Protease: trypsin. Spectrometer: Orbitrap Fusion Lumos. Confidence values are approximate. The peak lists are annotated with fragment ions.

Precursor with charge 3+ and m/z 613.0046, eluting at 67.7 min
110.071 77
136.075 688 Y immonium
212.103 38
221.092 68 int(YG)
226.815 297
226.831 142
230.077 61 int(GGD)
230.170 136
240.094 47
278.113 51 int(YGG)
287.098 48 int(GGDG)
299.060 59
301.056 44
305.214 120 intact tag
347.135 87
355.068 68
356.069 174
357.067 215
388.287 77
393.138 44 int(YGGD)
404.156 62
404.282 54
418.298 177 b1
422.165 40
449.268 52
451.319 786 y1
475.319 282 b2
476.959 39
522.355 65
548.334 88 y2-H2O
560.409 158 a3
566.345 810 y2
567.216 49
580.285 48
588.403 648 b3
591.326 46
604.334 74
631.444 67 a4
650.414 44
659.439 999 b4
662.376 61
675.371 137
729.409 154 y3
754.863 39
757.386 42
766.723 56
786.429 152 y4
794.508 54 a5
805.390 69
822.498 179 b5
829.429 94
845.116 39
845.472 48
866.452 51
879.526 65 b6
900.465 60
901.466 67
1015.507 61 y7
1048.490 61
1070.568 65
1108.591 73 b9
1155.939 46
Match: [TMTpro]-LGLAYGGDGYDK[TMTpro] 0.99
Mods: a TMTpro tag on the N-terminus and a TMTpro tag on K12 | Elemental formula: C71[13C]14H131N15[15N]4O25 | Matched intensity: 66% | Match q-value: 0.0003 | Neutral mass: 1835.992 Da | Residues the ladder does not order: G7-D8